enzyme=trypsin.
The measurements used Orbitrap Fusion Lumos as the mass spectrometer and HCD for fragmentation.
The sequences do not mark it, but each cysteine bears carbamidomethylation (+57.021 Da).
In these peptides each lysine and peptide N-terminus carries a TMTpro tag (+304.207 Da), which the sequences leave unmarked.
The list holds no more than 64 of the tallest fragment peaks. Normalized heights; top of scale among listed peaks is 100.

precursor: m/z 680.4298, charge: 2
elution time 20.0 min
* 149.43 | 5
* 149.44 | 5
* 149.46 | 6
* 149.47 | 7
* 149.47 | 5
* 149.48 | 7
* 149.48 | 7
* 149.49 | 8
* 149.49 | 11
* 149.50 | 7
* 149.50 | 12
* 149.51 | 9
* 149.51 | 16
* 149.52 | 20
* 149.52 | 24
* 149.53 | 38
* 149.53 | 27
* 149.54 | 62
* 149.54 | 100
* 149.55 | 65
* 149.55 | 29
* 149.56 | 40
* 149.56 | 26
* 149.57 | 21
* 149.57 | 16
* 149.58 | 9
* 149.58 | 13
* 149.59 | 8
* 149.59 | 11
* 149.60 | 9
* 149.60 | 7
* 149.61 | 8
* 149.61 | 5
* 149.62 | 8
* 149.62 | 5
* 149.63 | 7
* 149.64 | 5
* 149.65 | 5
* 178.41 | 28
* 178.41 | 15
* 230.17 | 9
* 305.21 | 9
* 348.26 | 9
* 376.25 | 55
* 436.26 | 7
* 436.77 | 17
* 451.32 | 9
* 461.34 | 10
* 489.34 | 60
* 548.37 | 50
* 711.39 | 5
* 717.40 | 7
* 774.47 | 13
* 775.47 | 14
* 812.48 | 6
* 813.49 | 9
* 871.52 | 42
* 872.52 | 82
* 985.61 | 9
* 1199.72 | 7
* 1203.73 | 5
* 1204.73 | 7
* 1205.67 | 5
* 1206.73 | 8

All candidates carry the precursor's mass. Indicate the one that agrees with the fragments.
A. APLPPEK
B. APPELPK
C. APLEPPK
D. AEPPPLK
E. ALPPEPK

E - ALPPEPK. Matched b and y ions by option: 3 for A, 4 for B, 5 for C, 2 for D and 8 for E.

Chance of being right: 0.98
Assigned peaks: 489.34 [b2+], 376.25 [b1+], 548.37 [y2+], 871.52 [y5+], 774.47 [y4+], 461.34 [a2+], 305.21 [tag ion], 348.26 [a1+], 451.32 [y1+], 436.26 [y5++], 812.48 [b5+]